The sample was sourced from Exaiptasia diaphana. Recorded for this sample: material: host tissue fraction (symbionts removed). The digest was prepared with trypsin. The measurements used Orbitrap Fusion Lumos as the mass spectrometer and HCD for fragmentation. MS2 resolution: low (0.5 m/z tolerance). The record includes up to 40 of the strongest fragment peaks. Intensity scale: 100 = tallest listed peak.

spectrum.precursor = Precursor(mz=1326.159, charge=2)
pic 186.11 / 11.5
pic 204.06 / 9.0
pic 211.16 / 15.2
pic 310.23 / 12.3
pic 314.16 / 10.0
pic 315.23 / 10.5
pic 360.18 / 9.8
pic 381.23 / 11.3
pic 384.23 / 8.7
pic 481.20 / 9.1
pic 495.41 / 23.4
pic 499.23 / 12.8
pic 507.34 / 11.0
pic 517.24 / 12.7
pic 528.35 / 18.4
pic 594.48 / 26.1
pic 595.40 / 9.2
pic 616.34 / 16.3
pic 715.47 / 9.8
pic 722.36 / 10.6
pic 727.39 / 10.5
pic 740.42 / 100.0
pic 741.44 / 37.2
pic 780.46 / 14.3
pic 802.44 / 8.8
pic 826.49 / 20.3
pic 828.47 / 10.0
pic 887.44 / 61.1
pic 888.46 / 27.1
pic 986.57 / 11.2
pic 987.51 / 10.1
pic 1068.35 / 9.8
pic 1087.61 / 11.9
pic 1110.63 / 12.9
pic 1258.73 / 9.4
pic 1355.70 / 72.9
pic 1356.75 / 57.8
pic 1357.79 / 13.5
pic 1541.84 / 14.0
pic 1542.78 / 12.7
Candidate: TTEGQPLVGQVWPGNTVFPDFFSK, probability 0.99
Chemical formula: C124H179N29O36 | Theoretical neutral mass: 2650.3068 Da | Matched intensity: 71% | Bonds covered: 12 of 23 | Protein: Alpha-glucosidase (A0A913X4P1) | Protein positions: 235-258 | Taxon: Exaiptasia diaphana
Peak labels:
186.11 b2-NH3
314.16 b3-H2O
381.23 y3
499.23 b5-H2O
517.24 b5
528.35 y4
722.36 y6-H2O
727.39 b7
740.42 y6
741.44 y6 iso1
826.49 b8
887.44 y7
888.46 y7 iso1
986.57 y8
1068.35 y19^2+
1087.61 y9
1110.63 b11
1258.73 y11
1355.70 y12
1356.75 y12 iso1
1541.84 y13
1542.78 y13 iso1